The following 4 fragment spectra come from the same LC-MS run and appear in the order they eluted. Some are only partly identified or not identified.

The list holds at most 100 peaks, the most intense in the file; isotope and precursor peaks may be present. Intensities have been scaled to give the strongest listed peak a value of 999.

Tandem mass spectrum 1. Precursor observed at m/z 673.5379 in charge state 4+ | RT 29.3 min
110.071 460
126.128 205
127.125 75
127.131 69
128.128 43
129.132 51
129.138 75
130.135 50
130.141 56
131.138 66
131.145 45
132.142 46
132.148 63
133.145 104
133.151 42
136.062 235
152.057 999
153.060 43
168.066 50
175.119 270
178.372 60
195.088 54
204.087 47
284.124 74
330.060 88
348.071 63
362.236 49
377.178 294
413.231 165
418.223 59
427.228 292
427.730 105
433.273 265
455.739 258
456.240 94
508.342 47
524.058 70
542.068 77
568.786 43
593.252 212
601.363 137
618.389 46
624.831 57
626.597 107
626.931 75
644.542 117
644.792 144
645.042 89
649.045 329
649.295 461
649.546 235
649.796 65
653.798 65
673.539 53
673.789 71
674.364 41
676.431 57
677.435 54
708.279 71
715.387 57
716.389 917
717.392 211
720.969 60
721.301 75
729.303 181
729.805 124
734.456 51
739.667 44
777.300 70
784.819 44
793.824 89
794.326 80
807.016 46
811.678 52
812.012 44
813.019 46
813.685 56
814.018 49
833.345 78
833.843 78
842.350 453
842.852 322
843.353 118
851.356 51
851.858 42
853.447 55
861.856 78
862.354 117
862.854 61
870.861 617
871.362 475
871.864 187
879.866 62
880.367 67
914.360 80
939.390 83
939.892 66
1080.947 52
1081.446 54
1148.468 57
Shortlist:
* [TMTpro]-GAPADHGPEGSGGERHS[Phospho]DTDSDR	high
Intensity explained: 69%
Organism: Mus musculus
Interpreted peaks:
H immonium 110.07
reporter ion 126.13
reporter ion 127.13
reporter ion 127.13
reporter ion 128.13
reporter ion 129.13
reporter ion 129.14
reporter ion 130.14
reporter ion 130.14
reporter ion 131.14
reporter ion 131.15
reporter ion 132.14
reporter ion 132.15
reporter ion 133.15
reporter ion 133.15
y1 175.12
internal HG 195.09
internal PAD 284.12
b1 362.24
y3 377.18
b6-H2O++ 418.22
b6++ 427.23
b6++ 13C 427.73
b2 433.27
b7++ 455.74
b7++ 13C 456.24
b9++ 568.79
y5 593.25
b4 601.36
parent-H3PO4++++ 649.05
parent-H3PO4++++ 13C 649.30
parent-H3PO4++++ 13C2 649.55
parent-H3PO4++++ 13C3 649.80
parent++++ 673.54
parent++++ 13C 673.79
y6 708.28
b5 716.39
b5 13C 717.39
y14-H3PO4++ 729.30
y14-H3PO4++ 13C 729.81
y22+++ 777.30
y15-H3PO4++ 793.82
y15-H3PO4++ 13C 794.33
y16-H3PO4++ 842.35
y16-H3PO4++ 13C 842.85
y16-H3PO4++ 13C2 843.35
b6 853.45
y17-H3PO4++ 870.86
y17-H3PO4++ 13C 871.36
y17-H3PO4++ 13C2 871.86
y8-H3PO4 914.36
y18-H3PO4++ 939.39
y18-H3PO4++ 13C 939.89
y21-H3PO4++ 1080.95
y21-H3PO4++ 13C 1081.45

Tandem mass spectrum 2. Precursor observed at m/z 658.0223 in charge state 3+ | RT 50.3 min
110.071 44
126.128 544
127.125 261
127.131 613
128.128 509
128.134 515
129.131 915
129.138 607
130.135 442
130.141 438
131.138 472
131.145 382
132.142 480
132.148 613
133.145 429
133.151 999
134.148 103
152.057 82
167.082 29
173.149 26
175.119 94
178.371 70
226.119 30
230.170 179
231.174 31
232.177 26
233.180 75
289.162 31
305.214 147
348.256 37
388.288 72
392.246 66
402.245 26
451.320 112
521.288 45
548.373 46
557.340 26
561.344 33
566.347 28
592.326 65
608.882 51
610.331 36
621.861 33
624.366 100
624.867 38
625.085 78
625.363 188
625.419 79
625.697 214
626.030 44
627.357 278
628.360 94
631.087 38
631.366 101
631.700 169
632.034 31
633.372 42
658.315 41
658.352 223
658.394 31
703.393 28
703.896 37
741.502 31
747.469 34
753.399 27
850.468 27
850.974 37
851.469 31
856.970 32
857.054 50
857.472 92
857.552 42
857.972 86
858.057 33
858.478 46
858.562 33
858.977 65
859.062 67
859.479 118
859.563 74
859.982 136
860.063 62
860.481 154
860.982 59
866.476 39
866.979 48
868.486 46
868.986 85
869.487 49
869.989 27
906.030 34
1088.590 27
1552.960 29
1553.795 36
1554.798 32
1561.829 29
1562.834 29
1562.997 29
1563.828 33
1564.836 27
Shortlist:
* [TMTpro]-SEAPK[TMTpro]GS[Phospho]PQINR	high
Intensity explained: 73%
Organism: Mus musculus
Interpreted peaks:
reporter ion 126.13
reporter ion 127.13
reporter ion 127.13
reporter ion 128.13
reporter ion 128.13
reporter ion 129.13
reporter ion 129.14
reporter ion 130.14
reporter ion 130.14
reporter ion 131.14
reporter ion 131.15
reporter ion 132.14
reporter ion 132.15
reporter ion 133.15
reporter ion 133.15
reporter ion 134.15
y1 175.12
y2 289.16
whole tag 305.21
b1 392.25
y3 402.25
b2 521.29
b5++ 561.34
b3 592.33
y5-NH3 610.33
b7-H3PO4++ 624.37
b7-H3PO4++ 13C 624.87
parent-H3PO4+++ 625.36
parent-H3PO4+++ 13C 625.70
parent-H3PO4+++ 13C2 626.03
y5 627.36
y5 13C 628.36
y7-H3PO4 753.40
b9-NH3 1553.80
b9-NH3 13C 1554.80

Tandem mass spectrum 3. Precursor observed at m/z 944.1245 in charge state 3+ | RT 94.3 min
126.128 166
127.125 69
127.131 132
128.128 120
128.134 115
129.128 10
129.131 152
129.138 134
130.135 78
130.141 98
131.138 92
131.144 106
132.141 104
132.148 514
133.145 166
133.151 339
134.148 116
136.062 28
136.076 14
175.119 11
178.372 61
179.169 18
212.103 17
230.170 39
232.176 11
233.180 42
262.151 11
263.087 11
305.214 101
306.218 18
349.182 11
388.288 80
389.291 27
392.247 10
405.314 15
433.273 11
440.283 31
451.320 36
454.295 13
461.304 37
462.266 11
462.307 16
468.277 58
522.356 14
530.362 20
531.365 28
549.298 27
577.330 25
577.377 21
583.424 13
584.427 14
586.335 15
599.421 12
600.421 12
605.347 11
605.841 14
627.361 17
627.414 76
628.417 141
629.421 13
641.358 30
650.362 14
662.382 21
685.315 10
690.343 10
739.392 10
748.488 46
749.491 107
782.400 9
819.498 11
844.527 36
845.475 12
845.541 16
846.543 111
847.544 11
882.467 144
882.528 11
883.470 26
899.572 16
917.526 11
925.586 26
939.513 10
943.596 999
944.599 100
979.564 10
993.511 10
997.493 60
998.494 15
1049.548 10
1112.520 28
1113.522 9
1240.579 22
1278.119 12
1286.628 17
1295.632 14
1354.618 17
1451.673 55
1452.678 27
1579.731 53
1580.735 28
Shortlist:
* [TMTpro]-K[TMTpro]TS[Phospho]MDGAPNQDDGYLSLSSR	medium
* [TMTpro]-K[TMTpro]T[Phospho]SMDGAPNQDDGYLSLSSR	very low
Positional isomers that this scan does not fully resolve.
Organism: Mus musculus
Interpreted peaks for the leading candidate:
reporter ion 126.13
reporter ion 127.13
reporter ion 127.13
reporter ion 128.13
reporter ion 128.13
reporter ion 129.13
reporter ion 129.13
reporter ion 129.14
reporter ion 130.14
reporter ion 130.14
reporter ion 131.14
reporter ion 131.14
reporter ion 132.14
reporter ion 132.15
reporter ion 133.15
reporter ion 133.15
reporter ion 134.15
Y immonium 136.08
y1 175.12
y2 262.15
whole tag 305.21
whole tag 13C 306.22
y3 349.18
b3-H3PO4++ 454.30
y4 462.27
y5 549.30
b5-H3PO4++ 577.33
b6-H3PO4++ 605.84
b7-H3PO4++ 641.36
y6 662.38
b7++ 690.34
y8 882.47
y8 13C 883.47
y9 997.49
y9 13C 998.49
y10 1112.52
y10 13C 1113.52
y11 1240.58
y12 1354.62
y13 1451.67
y13 13C 1452.68
y15 1579.73
y15 13C 1580.74

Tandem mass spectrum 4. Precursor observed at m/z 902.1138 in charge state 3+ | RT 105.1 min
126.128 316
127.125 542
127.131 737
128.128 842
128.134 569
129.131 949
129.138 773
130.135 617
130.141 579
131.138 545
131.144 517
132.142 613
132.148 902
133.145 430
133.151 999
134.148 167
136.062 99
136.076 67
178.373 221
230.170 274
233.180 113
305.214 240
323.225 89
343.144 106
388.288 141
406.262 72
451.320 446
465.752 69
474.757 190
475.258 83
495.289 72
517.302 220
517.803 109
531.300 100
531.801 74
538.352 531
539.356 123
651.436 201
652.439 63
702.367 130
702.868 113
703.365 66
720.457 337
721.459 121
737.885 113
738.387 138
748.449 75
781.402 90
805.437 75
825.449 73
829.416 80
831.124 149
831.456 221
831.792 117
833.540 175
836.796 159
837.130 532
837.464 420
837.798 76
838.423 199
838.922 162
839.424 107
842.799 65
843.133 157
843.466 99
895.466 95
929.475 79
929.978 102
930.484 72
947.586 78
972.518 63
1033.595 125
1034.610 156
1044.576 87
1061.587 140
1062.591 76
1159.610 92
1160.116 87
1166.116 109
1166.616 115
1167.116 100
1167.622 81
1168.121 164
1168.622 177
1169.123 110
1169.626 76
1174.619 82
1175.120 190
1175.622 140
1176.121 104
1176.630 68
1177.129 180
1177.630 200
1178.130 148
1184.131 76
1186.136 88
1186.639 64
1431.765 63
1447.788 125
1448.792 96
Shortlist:
* [TMTpro]-TSS[Phospho]RETIPMNASNLS[Phospho]LSK[TMTpro]	low
* [TMTpro]-TS[Phospho]SRETIPMNASNLS[Phospho]LSK[TMTpro]	very low
* [TMTpro]-TSSRET[Phospho]IPMNASNLS[Phospho]LSK[TMTpro]	very low
Positional isomers that this scan does not fully resolve.
Organism: Mus musculus
Interpreted peaks for the leading candidate:
reporter ion 126.13
reporter ion 127.13
reporter ion 127.13
reporter ion 128.13
reporter ion 128.13
reporter ion 129.13
reporter ion 129.14
reporter ion 130.14
reporter ion 130.14
reporter ion 131.14
reporter ion 131.14
reporter ion 132.14
reporter ion 132.15
reporter ion 133.15
reporter ion 133.15
reporter ion 134.15
whole tag 305.21
internal PMN 343.14
b1 406.26
y1 451.32
b6-H3PO4++ 474.76
b6-H3PO4++ 13C 475.26
b7-H3PO4++ 531.30
b7-H3PO4++ 13C 531.80
y2 538.35
y2 13C 539.36
y3 651.44
y3 13C 652.44
b10-H3PO4++ 702.37
b10-H3PO4++ 13C 702.87
b10-H3PO4++ 13C2 703.37
y4-H3PO4 720.46
y4-H3PO4 13C 721.46
b11-H3PO4++ 737.89
b11-H3PO4++ 13C 738.39
b12-H3PO4++ 781.40
y5-H3PO4 833.54
b13-H3PO4++ 838.42
b13-H3PO4++ 13C 838.92
b13-H3PO4++ 13C2 839.42
y6-H3PO4 947.59
y7-H3PO4 1034.61
b7-H3PO4 1061.59
b7-H3PO4 13C 1062.59
y11-H3PO4 1447.79
y11-H3PO4 13C 1448.79

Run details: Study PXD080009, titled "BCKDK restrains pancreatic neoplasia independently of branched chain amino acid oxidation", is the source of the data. Species of origin: Mus musculus. Recorded for this sample: material: pancreas tissue; extract: phosphopeptide enrichment (Fe-NTA). Protease: trypsin. Setup: Orbitrap Fusion Lumos, HCD.